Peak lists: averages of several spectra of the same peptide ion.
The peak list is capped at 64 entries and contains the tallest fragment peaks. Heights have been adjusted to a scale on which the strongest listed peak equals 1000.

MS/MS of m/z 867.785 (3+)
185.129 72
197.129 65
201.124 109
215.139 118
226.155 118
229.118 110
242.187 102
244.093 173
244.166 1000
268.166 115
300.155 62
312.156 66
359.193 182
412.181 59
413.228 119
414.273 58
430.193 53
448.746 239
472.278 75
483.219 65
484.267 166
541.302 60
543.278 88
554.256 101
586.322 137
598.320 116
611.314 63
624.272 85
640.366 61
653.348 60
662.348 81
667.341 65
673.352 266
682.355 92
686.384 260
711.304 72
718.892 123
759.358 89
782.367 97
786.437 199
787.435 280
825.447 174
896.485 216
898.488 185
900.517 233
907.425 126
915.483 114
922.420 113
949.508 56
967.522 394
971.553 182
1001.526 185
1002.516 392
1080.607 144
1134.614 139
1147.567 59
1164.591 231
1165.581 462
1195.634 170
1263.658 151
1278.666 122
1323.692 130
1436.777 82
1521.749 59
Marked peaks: 185.129 -> internal-AL | 197.129 -> internal-TL-18 | 201.124 -> internal-LS | 215.139 -> internal-TL | 226.155 -> y2-18 | 229.118 -> internal-LD | 242.187 -> internal-LK | 244.093 -> internal-DQ | 244.166 -> y2 | 268.166 -> b3-18 | 300.155 -> internal-ALD | 359.193 -> y3 | 412.181 -> internal-PEGQ | 413.228 -> b8(2+) | 414.273 -> b4 | 430.193 -> internal-SNLD | 448.746 -> b9(2+) | 472.278 -> y4 | 483.219 -> internal-PEGQA | 484.267 -> b10(2+) | 554.256 -> internal-PEGQAA | 586.322 -> y5 | 598.320 -> b12(2+) | 640.366 -> b6 | 653.348 -> b13-18(2+) | 662.348 -> b13(2+) | 673.352 -> y6 | 718.892 -> b14(2+) | 786.437 -> y7 | 825.447 -> b8 | 896.485 -> b9 | 915.483 -> y8 | 949.508 -> b10-18 | 967.522 -> b10 | 1002.516 -> y9 | 1080.607 -> b11 | 1147.567 -> y10-18 | 1165.581 -> y10 | 1195.634 -> b12 | 1278.666 -> y11 | 1323.692 -> b13 | 1436.777 -> b14 | 1521.749 -> y13
Assignment: ATLKPEGQAALDQLYSQ(deam)LSNLDPK
Confidence: 0.98
Theoretical neutral mass: 2600.3334 Da; Intensity explained: 70%; Bonds covered: 17 of 23; Protein match: Outer membrane protein A (ompA, P0A910); Location: 228-251; Protein's organism: Escherichia coli; Stretches of unproven order: A1-K4, P5-E6, G7-Q8, P23-K24

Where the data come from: The sample is from Escherichia coli. Fragmentation used: HCD.